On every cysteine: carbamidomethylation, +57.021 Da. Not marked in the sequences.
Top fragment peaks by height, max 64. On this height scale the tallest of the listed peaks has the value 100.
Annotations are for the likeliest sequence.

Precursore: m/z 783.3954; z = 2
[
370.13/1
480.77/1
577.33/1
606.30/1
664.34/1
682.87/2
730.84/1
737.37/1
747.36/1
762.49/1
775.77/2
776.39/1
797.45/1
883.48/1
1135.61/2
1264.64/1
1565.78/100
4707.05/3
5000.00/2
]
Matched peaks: y6 = 664.34 | y10 = 1135.61 | y11 +E = 1264.64 | precursor = 1565.78
Call: SDVETTLRGPEAYK (prob. 60%)

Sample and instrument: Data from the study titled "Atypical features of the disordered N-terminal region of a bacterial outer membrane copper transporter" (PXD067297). Species: Caulobacter vibrioides NA1000. For digestion, trypsin was used. MS/MS acquired on timsTOF Pro.